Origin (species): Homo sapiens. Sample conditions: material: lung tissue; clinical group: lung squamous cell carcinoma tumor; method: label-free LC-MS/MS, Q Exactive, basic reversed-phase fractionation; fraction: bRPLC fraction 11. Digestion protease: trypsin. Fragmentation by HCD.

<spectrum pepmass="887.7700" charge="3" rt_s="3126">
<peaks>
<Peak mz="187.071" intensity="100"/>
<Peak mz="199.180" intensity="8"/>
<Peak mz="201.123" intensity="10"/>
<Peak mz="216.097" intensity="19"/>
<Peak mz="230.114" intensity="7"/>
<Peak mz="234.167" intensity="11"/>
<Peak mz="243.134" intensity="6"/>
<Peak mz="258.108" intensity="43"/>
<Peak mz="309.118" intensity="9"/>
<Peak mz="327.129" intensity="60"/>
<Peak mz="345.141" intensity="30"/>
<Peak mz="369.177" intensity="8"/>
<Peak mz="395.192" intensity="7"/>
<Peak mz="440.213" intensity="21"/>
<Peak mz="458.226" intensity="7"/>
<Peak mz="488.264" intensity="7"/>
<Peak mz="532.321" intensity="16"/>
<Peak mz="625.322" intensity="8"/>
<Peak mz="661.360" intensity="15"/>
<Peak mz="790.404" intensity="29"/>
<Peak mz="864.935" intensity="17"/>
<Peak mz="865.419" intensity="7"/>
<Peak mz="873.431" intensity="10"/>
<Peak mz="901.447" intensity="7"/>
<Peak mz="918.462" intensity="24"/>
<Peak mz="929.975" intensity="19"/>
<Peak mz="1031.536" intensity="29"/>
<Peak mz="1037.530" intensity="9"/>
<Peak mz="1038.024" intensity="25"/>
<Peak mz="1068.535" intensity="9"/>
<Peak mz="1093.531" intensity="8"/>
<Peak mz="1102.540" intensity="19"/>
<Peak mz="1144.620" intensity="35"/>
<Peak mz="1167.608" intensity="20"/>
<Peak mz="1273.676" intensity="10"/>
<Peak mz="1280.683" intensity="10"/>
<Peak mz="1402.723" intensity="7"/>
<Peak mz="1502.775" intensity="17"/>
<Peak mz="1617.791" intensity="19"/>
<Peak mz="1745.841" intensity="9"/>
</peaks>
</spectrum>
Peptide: DAASLESQ(deam)LQDTQELLQEETRQK (confidence 0.80); or DAASLESQLQDTQELLQEETRQK selected as M+1 (confidence 0.20)
A deamidated peptide is hard to tell from a heavier isotope of the unmodified one.
Protein: Myosin-10 (MYH10, P35580)
Observed mass: 2660.288 Da
Ion assignments under the best match:
187.071,b2
201.123,SL internal
230.114,a3
243.134,LE internal
258.108,b3
327.129,b4-H2O
345.141,b4
440.213,b5-H2O
458.226,b5
532.321,y4
661.360,y5
790.404,y6
864.935,y14-NH3++
873.431,y14++
901.447,y7-NH3
918.462,y7
929.975,y15++
1031.536,y8
1038.024,y17++
1093.531,y18-H2O++
1102.540,y18++
1144.620,y9
1273.676,y10
1502.775,y12
1617.791,y13
1745.841,y14